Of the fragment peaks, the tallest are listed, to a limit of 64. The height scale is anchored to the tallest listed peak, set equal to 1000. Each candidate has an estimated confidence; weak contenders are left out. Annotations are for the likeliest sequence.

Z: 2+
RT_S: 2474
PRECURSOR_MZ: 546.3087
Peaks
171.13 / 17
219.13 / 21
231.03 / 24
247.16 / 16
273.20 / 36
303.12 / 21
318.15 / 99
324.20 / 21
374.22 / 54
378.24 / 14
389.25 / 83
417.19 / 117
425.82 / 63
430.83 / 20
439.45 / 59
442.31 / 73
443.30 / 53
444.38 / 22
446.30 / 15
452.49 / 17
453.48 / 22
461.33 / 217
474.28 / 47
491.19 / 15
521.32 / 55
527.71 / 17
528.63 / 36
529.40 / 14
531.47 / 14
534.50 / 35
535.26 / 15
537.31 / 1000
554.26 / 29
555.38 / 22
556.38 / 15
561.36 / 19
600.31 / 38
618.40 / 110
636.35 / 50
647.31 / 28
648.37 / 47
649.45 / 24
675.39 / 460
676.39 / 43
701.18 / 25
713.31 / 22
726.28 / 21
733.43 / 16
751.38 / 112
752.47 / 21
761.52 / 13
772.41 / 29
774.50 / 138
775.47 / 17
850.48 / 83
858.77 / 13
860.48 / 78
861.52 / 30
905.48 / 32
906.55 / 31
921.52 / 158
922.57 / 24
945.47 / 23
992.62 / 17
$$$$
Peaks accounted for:
  318.15 b3
  389.25 a4
  417.19 b4
  442.31 y4-H2O
  461.33 y9²⁺
  474.28 b5
  537.31 prec-H2O²⁺
  600.31 y6-H2O
  618.40 y6
  675.39 y7
  676.39 y7 isotope
  774.50 y8
  775.47 y8 isotope
  921.52 y9
  922.57 y9 isotope
  945.47 b10
Best match: VAFVGGTELAK
Estimated probability: 0.99
PTMs: none; Chemical formula: C50H82N12O15; Precursor error: +0.5 ppm; Backbone bonds with an ion: 5 of 10; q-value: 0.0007; From protein: ATPase components of ABC transporters with duplicated ATPase domains (SAMN02745229_00952, A0A1M5W8L7); Residues: 348-358; Neutral mass: 1090.603 Da

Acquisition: Synthetic consortia of gut-derived bacteria were grown as single cultures, pairwise cultures and four-member communities in YCFA medium with wheat straw fiber or fructose as the carbon source. Proteomes of cell pellets and supernatants were profiled to test how community partners, versus carbon source, shape each species' protein abundance and functional overlap. Recorded for this sample: medium: YCFA medium. Digestion: trypsin. Tandem mass spectra were obtained by CID. MS2 resolution: low (0.5 m/z tolerance).